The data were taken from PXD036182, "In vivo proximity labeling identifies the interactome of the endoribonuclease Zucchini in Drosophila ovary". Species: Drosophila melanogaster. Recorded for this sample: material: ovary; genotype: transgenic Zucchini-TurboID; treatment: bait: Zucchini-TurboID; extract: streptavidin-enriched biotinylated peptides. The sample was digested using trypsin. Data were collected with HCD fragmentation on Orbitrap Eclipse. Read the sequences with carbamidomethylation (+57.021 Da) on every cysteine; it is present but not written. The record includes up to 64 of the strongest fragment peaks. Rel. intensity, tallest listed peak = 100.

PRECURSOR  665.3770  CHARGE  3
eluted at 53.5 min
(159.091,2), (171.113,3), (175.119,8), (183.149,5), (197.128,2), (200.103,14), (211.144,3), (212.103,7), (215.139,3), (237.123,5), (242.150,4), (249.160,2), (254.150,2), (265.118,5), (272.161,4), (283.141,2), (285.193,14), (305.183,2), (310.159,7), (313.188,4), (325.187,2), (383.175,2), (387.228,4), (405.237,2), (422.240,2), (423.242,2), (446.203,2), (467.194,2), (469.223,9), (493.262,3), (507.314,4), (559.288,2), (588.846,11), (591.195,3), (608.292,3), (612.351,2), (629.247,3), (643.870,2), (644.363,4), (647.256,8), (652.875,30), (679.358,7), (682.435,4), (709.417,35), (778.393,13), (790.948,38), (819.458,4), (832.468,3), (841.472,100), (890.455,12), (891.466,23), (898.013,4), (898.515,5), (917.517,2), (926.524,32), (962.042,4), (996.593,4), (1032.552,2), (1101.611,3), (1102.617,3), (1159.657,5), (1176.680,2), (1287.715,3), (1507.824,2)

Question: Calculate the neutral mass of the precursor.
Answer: 1993.109 Da, calculated as (m/z − 1.00728) × 3.

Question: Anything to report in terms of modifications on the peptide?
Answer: No reportable modification.

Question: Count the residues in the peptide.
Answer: 18 residues in total.

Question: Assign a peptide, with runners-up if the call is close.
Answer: AAGITYIQYSNIAARILR
Confidence: 0.99
Not ruled out: none close

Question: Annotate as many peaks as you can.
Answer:
- 171.113: int(GI)
- 175.119: y1
- 197.128: int(IT-H2O)
- 200.103: b3
- 215.139: int(IT)
- 237.123: int(TY-CO)
- 242.150: int(IQ)
- 254.150: int(GIT-H2O)
- 265.118: int(TY)
- 272.161: int(GIT)
- 285.193: a4
- 313.188: b4
- 507.314: y9^2
- 559.288: b6-H2O
- 588.846: y10^2
- 643.870: y11-H2O^2
- 644.363: y11-NH3^2
- 652.875: y11^2
- 682.435: y6-NH3
- 709.417: y12^2
- 790.948: y13^2
- 832.468: y14-H2O^2
- 841.472: y14^2
- 898.013: y15^2
- 898.515: y15^2 M+1
- 917.517: y16-H2O^2
- 926.524: y16^2
- 962.042: y17^2
- 996.593: y9-NH3
- 1159.657: y10-NH3
- 1176.680: y10
- 1287.715: y11-NH3

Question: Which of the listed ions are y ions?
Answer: y1, y9, y10, y11, y12, y13, y14, y15, y16 and y17.

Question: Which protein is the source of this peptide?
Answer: Protein stunted (sun, Q9VXN2), residues 6 to 23.

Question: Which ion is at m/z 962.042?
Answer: m/z 962.042: y17^2, the last 17 residues (AGITYIQYSNIAARILR), charge 2+.